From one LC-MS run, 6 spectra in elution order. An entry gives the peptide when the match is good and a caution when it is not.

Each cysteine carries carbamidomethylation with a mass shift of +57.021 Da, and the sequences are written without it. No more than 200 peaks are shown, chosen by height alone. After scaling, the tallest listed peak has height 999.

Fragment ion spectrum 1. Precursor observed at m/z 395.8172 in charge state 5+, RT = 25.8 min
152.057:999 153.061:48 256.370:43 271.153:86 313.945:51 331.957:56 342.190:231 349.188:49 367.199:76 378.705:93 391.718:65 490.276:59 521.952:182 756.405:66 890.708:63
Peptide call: RNAAPGERPAAKPGDKPSR (prob. 60%)
Precursor neutral mass: 1974.050 Da
Ion assignments: b2 = 271.15, b3 = 342.19, y7++ = 378.71, y7 = 756.41

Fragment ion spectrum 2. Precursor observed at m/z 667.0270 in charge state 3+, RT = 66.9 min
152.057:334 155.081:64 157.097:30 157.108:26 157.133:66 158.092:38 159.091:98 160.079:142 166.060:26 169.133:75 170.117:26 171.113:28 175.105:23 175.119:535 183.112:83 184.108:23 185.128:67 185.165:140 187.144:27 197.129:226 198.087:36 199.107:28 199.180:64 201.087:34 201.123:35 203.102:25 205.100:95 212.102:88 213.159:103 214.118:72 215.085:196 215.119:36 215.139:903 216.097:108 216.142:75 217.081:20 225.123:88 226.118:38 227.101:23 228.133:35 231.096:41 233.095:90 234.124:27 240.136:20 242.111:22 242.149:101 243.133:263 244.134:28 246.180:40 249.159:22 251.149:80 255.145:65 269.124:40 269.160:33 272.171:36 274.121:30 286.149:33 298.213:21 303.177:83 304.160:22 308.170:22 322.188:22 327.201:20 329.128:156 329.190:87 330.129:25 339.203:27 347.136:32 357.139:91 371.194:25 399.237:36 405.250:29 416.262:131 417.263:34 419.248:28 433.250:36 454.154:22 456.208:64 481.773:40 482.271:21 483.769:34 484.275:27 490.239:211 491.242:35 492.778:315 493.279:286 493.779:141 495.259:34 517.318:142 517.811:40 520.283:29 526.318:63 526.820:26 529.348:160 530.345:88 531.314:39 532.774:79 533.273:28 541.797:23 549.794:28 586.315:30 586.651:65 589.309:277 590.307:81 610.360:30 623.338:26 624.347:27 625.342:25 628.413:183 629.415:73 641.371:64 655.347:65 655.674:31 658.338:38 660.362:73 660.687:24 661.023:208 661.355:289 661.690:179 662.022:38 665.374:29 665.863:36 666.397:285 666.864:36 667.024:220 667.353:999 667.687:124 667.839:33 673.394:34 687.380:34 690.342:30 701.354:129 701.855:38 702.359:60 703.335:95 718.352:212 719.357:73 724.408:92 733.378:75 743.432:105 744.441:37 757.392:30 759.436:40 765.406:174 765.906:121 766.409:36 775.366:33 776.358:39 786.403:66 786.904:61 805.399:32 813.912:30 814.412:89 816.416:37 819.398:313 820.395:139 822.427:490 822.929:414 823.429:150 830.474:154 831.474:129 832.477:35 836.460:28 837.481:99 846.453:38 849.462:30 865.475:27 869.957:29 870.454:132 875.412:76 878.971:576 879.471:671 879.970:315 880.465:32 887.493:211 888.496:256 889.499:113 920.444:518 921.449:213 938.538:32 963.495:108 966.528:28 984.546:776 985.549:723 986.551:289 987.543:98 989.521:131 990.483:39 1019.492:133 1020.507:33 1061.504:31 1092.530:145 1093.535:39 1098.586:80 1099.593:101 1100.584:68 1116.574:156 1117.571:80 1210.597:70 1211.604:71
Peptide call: EIINKREPVTTEVWER (prob. 99%)
Precursor neutral mass: 1998.059 Da
Ion assignments: y1-H2O = 157.11, y1-NH3 = 158.09, W immonium = 159.09, int(PV-CO) = 169.13, y1 = 175.12, int(VT-H2O) = 183.11, int(PV) = 197.13, int(EP-CO) = 199.11, int(VT) = 201.12, int(TT) = 203.10, a2 = 215.14, a2 iso1 = 216.14, b2-H2O = 225.12, int(EP) = 227.10, int(IN) = 228.13, int(TE) = 231.10, b2 = 243.13, b2 iso1 = 244.13, y2-H2O = 286.15, y2 = 304.16, b7-H2O++ = 433.25, b8-H2O++ = 481.77, int(REPV) = 482.27, y3 = 490.24, y3 iso1 = 491.24, b9-H2O++ = 531.31, y14+++ = 586.32, y4 = 589.31, y4 iso1 = 590.31, precursor-H2O+++ = 661.02, precursor-NH3+++ = 661.36, precursor-NH3+++ iso1 = 661.69, precursor-NH3+++ iso2 = 662.02, precursor+++ = 667.02, y11++ = 701.35, y11++ iso1 = 701.86, y11++ iso2 = 702.36, y5 = 718.35, y5 iso1 = 719.36, y12++ = 765.41, y12++ iso1 = 765.91, y12++ iso2 = 766.41, y13-NH3++ = 813.91, y6 = 819.40, y6 iso1 = 820.40, y13++ = 822.43, y13++ iso1 = 822.93, y13++ iso2 = 823.43, y14-H2O++ = 869.96, y14-NH3++ = 870.45, y14++ = 878.97, y14++ iso1 = 879.47, y14++ iso2 = 879.97, y14++ iso3 = 880.47, y7 = 920.44, y7 iso1 = 921.45, y9 = 1116.57, y9 iso1 = 1117.57
Looks chimeric with: MTNPGSDVILQR/2 at m/z 665.84, with b2 = 233.10, y2 = 303.18, b3 = 347.14, y3 = 416.26, y4 = 529.35, y5 = 628.41, y7 = 830.47, y8 = 887.49, y9 = 984.55, y10 = 1098.59

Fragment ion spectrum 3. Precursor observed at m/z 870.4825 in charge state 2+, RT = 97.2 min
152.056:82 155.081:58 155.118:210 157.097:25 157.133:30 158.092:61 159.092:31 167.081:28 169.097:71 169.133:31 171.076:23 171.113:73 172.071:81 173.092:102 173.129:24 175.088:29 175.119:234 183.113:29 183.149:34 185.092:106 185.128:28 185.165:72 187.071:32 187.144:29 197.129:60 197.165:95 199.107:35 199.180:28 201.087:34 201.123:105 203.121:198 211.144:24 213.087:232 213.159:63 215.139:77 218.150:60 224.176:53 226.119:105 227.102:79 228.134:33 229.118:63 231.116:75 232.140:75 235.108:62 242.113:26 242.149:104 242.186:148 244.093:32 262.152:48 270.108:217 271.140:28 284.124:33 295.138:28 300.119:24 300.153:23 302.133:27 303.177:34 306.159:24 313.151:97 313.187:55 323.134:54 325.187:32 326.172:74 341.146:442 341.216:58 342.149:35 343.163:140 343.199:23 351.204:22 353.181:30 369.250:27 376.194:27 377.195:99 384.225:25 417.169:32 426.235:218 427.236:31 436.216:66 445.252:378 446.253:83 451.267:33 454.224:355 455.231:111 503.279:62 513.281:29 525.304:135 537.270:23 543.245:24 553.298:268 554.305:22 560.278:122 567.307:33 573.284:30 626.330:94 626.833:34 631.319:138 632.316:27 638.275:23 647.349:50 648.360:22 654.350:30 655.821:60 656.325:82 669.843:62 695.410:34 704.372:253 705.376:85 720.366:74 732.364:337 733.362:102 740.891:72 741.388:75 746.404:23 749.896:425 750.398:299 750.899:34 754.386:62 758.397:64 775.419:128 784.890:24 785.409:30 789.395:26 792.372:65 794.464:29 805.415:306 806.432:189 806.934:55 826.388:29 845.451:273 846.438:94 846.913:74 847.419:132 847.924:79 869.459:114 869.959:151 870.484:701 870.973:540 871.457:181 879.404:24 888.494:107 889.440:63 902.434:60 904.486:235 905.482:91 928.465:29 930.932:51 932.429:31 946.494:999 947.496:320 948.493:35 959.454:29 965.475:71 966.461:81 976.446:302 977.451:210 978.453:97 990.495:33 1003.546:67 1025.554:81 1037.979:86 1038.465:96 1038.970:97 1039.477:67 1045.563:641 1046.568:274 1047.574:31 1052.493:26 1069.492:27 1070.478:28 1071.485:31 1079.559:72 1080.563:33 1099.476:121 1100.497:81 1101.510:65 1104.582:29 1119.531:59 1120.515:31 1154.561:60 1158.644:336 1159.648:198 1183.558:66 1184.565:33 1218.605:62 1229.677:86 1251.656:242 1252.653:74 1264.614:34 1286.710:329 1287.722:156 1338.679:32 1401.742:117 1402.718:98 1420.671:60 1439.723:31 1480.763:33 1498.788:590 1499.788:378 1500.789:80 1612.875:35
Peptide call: KLPDGALVTLTADAAAGR (prob. 99%)
Precursor neutral mass: 1738.950 Da
Ion assignments: int(TA-H2O) = 155.08, int(AL-CO) = 157.13, y1-NH3 = 158.09, int(TA) = 173.09, int(VT-CO) = 173.13, y1 = 175.12, int(VT-H2O) = 183.11, int(LP-CO) = 183.15, int(PD-CO) = 185.09, int(AL) = 185.13, int(LV-CO) = 185.17, int(AD) = 187.07, int(TL-CO) = 187.14, int(TL-H2O) = 197.13, int(VT) = 201.12, int(LP) = 211.14, int(PD) = 213.09, int(LV) = 213.16, int(TL) = 215.14, b2-H2O = 224.18, y2 = 232.14, int(GAL) = 242.15, b2 = 242.19, int(DGA) = 244.09, int(PDG) = 270.11, int(AAAG) = 271.14, y3 = 303.18, int(LPD) = 326.17, int(PDGA) = 341.15, int(GALV) = 341.22, int(PDGA) iso1 = 342.15, y5 = 445.25, y5 iso1 = 446.25, y6-NH3 = 543.25, int(PDGALV) = 553.30, int(PDGALV) iso1 = 554.31, y6 = 560.28, y7 = 631.32, y7 iso1 = 632.32, b7 = 695.41, y8 = 732.36, y8 iso1 = 733.36, y16-H2O++ = 740.89, y16-NH3++ = 741.39, b16-NH3++ = 746.40, y16++ = 749.90, y16++ iso1 = 750.40, y16++ iso2 = 750.90, b8 = 794.46, y17++ = 806.43, y17++ iso1 = 806.93, y9 = 845.45, precursor++ = 870.48, y10 = 946.49, y10 iso1 = 947.50, y10 iso2 = 948.49, y11 = 1045.56, y11 iso1 = 1046.57, y11 iso2 = 1047.57, y12 = 1158.64, y12 iso1 = 1159.65, y13 = 1229.68, y14 = 1286.71, y14 iso1 = 1287.72, y15 = 1401.74, y16-H2O = 1480.76, y16 = 1498.79, y16 iso1 = 1499.79, y16 iso2 = 1500.79

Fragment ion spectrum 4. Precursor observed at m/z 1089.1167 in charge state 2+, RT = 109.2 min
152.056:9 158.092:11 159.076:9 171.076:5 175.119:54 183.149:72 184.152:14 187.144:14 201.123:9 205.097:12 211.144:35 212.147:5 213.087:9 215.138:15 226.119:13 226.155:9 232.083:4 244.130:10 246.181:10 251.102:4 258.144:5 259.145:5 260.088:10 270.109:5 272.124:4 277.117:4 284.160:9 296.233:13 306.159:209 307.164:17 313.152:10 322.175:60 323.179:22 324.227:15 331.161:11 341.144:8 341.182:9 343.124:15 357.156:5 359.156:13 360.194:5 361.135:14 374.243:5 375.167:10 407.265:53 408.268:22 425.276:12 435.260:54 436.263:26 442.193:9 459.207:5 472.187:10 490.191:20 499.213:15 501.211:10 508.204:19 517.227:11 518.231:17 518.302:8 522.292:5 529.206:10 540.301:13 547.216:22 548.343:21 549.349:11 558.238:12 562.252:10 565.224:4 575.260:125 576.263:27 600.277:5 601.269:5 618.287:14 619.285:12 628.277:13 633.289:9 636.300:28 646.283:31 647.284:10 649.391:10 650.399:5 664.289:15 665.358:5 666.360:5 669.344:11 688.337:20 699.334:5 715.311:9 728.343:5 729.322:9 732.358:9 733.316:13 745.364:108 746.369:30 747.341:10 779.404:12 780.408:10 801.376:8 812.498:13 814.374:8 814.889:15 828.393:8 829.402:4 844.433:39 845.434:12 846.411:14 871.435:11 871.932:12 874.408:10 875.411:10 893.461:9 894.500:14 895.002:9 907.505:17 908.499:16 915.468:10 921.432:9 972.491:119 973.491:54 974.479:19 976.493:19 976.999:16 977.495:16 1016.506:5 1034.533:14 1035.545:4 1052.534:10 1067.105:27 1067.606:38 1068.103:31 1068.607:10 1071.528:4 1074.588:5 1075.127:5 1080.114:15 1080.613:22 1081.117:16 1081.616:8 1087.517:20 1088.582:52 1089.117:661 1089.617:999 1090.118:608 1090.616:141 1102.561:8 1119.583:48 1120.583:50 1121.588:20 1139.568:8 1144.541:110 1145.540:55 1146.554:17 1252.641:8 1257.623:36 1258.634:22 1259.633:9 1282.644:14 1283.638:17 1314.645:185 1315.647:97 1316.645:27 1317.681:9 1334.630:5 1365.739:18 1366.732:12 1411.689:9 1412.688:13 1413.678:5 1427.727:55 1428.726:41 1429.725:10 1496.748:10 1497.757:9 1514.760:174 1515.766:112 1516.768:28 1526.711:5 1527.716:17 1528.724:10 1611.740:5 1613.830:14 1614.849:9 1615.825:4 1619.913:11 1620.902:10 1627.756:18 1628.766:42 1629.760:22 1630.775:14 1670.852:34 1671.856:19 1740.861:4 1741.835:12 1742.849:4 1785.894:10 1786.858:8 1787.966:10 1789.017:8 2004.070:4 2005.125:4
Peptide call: TLSAPAPSREELLPILTAAAR (prob. 60%)
Precursor neutral mass: 2176.219 Da
Ion assignments: y1-NH3 = 158.09, y1 = 175.12, a2 = 187.14, b2 = 215.14, b3-H2O = 284.16, y8 = 812.50, y17-NH3++ = 894.50, y17-NH3++ iso1 = 895.00, precursor-H2O++ = 1080.11, precursor-NH3++ = 1080.61, precursor-NH3++ iso1 = 1081.12, precursor-NH3++ iso2 = 1081.62, precursor++ = 1089.12, precursor++ iso1 = 1089.62, precursor++ iso2 = 1090.12, precursor++ iso3 = 1090.62, b11 = 1139.57, b12 = 1252.64, b13 = 1365.74, b13 iso1 = 1366.73, y15-NH3 = 1619.91, y17-NH3 = 1787.97

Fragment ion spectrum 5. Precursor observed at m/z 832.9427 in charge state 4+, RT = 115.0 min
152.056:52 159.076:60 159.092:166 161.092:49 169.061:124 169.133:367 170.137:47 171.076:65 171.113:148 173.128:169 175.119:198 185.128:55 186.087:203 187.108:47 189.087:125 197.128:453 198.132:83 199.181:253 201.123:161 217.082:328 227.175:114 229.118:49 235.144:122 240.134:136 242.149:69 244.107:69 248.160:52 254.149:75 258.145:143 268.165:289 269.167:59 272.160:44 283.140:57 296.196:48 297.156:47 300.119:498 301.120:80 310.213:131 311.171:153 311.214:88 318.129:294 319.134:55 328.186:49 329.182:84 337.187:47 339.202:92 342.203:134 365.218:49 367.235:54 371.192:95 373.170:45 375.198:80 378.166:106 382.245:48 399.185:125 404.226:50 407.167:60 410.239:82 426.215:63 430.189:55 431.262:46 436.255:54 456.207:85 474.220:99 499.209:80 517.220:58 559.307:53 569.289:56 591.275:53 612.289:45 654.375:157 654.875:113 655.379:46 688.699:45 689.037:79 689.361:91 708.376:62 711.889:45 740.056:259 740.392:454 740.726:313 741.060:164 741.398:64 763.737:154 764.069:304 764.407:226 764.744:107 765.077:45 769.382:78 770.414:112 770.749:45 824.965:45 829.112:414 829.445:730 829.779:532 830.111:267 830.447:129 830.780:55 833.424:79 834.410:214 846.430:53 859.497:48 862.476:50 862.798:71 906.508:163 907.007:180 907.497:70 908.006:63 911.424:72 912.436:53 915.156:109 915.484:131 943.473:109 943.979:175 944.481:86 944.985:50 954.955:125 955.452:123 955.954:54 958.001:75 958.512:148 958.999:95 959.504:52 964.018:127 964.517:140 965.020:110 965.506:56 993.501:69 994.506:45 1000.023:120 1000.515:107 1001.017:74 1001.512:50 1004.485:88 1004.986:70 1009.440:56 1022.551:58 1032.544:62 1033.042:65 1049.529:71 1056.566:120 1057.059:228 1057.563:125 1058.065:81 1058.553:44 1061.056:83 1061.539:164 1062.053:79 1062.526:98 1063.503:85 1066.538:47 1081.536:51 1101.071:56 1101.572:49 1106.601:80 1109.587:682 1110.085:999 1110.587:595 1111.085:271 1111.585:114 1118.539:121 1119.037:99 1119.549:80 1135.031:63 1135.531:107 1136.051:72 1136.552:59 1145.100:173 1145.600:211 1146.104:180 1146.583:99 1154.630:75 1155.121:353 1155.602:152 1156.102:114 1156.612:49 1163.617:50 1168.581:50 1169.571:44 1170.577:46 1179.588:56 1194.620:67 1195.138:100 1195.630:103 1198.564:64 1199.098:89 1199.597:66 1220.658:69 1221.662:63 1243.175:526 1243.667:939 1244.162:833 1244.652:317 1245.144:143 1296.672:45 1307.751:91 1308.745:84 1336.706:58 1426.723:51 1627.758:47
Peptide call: TDTVGIASVPVAPGHDYLLDAVVLRPAPEAER (prob. 90%)
Precursor neutral mass: 3327.742 Da
Ion assignments: y1 = 175.12, a2 = 189.09, b2 = 217.08, int(TVG-H2O) = 240.13, int(GIA) = 242.15, y4-NH3++ = 244.11, int(IAS-H2O) = 254.15, int(TVG) = 258.15, int(PVA) = 268.17, int(PVA) iso1 = 269.17, int(IAS) = 272.16, int(VPV) = 296.20, b3-H2O = 300.12, b3-H2O iso1 = 301.12, b3 = 318.13, b3 iso1 = 319.13, int(GIAS) = 329.18, int(PVAP) = 365.22, int(VPVA) = 367.24, int(DTVG) = 373.17, y3 = 375.20, b4-H2O = 399.19, int(PGHD) = 407.17, b5-H2O = 456.21, b5 = 474.22, b6-H2O = 569.29, y12++ = 654.38, y12++ iso1 = 654.88, y12++ iso2 = 655.38, y18+++ = 688.70, y18+++ iso1 = 689.04, y13++ = 711.89, y20+++ = 740.06, y20+++ iso1 = 740.39, y20+++ iso2 = 740.73, y20+++ iso3 = 741.06, y21+++ = 763.74, y21+++ iso1 = 764.07, y21+++ iso2 = 764.41, y21+++ iso3 = 764.74, y7 = 769.38, y15++ = 824.97, y23+++ = 829.11, y23+++ iso1 = 829.45, y23+++ iso2 = 829.78, y23+++ iso3 = 830.11, y16++ = 906.51, y16++ iso1 = 907.01, y17++ = 964.02, y17++ iso1 = 964.52, y17++ iso2 = 965.02, b11-H2O = 1022.55, y18++ = 1032.54, y18++ iso1 = 1033.04, y19++ = 1061.06, y20-NH3++ = 1101.07, y20-NH3++ iso1 = 1101.57, y20++ = 1109.59, y20++ iso1 = 1110.09, y20++ iso2 = 1110.59, y20++ iso3 = 1111.09, y21++ = 1145.10, y21++ iso1 = 1145.60, y21++ iso2 = 1146.10, y12 = 1307.75, y12 iso1 = 1308.75
Looks chimeric with: IIDVSLTKEEQDMFDNSVNAVK/3 at m/z 832.41, with b2 = 227.18, b3 = 342.20, y4 = 431.26, y8 = 846.43, y9 = 993.50

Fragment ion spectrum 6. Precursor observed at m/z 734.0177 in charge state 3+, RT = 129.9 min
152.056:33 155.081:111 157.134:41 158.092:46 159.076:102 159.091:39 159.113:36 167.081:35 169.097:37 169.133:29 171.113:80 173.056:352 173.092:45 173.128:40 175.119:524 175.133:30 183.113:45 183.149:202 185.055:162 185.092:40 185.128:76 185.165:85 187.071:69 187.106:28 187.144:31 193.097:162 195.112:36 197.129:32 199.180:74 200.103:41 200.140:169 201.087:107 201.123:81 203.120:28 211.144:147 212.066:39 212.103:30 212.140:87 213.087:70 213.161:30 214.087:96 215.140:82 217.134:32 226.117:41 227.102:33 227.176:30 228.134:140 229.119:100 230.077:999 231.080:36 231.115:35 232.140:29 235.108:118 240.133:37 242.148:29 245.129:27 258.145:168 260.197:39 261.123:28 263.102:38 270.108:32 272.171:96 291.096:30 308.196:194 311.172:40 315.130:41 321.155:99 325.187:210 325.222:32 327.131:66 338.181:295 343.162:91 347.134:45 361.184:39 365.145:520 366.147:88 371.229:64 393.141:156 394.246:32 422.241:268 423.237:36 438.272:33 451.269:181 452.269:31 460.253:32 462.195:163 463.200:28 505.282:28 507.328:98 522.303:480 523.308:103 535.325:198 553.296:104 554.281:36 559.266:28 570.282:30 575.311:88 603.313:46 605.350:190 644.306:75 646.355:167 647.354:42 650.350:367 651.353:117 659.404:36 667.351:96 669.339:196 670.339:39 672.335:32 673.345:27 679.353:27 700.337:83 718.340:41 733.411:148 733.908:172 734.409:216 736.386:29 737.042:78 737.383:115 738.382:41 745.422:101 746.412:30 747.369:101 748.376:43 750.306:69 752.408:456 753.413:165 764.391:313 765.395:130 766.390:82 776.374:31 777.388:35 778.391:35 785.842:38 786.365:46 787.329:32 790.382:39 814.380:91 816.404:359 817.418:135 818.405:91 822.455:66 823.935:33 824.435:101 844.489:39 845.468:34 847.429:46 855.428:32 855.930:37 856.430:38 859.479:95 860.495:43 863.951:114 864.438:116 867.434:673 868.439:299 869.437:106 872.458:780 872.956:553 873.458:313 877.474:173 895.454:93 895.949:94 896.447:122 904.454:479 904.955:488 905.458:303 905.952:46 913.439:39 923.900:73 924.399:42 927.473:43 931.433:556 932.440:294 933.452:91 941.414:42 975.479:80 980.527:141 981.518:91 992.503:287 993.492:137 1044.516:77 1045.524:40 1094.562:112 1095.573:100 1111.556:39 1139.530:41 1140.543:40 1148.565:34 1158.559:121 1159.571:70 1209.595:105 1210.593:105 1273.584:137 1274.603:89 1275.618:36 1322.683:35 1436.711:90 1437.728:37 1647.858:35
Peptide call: DGGYPPLNLDNIDFM[+15.9949]ALYR (prob. 99%)
Precursor neutral mass: 2199.031 Da
Ion assignments: y1-NH3 = 158.09, b2 = 173.06, y1 = 175.12, b3-H2O = 212.07, b3 = 230.08, b3 iso1 = 231.08, int(PPL) = 308.20, y2-NH3 = 321.16, int(PLN) = 325.19, y2 = 338.18, int(NLD) = 343.16, a4 = 365.15, int(FM[+15.9949]A) = 366.15, b4 = 393.14, int(PPLN) = 422.24, int(PLNL) = 438.27, y3 = 451.27, y3 iso1 = 452.27, y4-NH3 = 505.28, y4 = 522.30, y4 iso1 = 523.31, int(PPLNL) = 535.33, int(PLNLD) = 553.30, int(PPLNLD) = 650.35, int(PPLNLD) iso1 = 651.35, y5 = 669.34, y5 iso1 = 670.34, a7 = 672.34, b7 = 700.34, y6-CH4SO = 752.41, y6-CH4SO iso1 = 753.41, b8 = 814.38, y6 = 816.40, y14-CH4SO++ = 823.94, y14++ = 855.93, y14++ iso1 = 856.43, y7-CH4SO = 867.43, y7-CH4SO iso1 = 868.44, y7-CH4SO iso2 = 869.44, y15-CH4SO++ = 872.46, y15-CH4SO++ iso1 = 872.96, y15-CH4SO++ iso2 = 873.46, y15-H2O++ = 895.45, y15-H2O++ iso1 = 895.95, y15-H2O++ iso2 = 896.45, y15++ = 904.45, y15++ iso1 = 904.96, y15++ iso2 = 905.46, y15++ iso3 = 905.95, y7 = 931.43, y7 iso1 = 932.44, y7 iso2 = 933.45, y8 = 1044.52, y8 iso1 = 1045.52, y9-CH4SO = 1094.56, y9-CH4SO iso1 = 1095.57, y9 = 1158.56, y9 iso1 = 1159.57, y10-CH4SO = 1209.60, y10-CH4SO iso1 = 1210.59, y10 = 1273.58, y12-CH4SO = 1436.71

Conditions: The study's record names Alteromonas macleodii and Ruegeria pomeroyi DSS-3. Sample details: strain: DSS-3; material: cells; medium: glucose + acetate. Proteins were cut into peptides with trypsin. Spectra were acquired on Orbitrap Fusion.